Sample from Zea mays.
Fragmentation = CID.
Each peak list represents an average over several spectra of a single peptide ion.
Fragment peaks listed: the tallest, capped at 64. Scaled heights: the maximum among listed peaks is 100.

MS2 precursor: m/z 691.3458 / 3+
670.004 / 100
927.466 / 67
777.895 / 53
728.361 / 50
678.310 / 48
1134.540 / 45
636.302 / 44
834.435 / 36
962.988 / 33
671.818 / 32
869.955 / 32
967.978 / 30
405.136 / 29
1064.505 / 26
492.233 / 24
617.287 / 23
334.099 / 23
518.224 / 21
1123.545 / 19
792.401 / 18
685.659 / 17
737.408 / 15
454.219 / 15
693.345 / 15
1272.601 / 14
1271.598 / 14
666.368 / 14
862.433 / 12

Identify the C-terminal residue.
Arginine (R).

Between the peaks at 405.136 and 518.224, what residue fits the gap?
A gap of 113.088 fits leucine or isoleucine (L/I), residue mass 113.084.

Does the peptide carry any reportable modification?
Yes. To report: oxidation on M1.

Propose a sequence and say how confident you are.
M(+15.99)ADALVIAHAGGSALWESTR
Estimated confidence: 99%

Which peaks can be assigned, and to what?
- y(4), 492.23
- y(5), 678.31
- y(7), 862.43
- y(11), 1134.54
- y(12), 1271.60
- y(12)++, 636.30
- y(13)++, 671.82
- y(14)++, 728.36
- y(15)++, 777.90
- y(16)++, 834.44
- y(17)++, 869.96
- y(18)++, 927.47
- y(19)++, 962.99
- b(3), 334.10
- b(4), 405.14
- b(5), 518.22
- b(6), 617.29
- b(12), 1123.55
- b(5)-CH4SO, 454.22
- b(7)-CH4SO, 666.37
- b(8)-CH4SO, 737.41
- prec-CH4SO+++, 670.00
- prec-NH3+++, 685.66
- y(12) M+1, 1272.60

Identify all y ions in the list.
y4, y5, y7, y11, y12, y13, y14, y15, y16, y17, y18 and y19.

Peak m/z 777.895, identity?
The ion y(15)++ gives the peak at m/z 777.895; it corresponds to the last 15 residues (VIAHAGGSALWESTR), charge 2+.

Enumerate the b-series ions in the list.
b3, b4, b5, b6 and b12.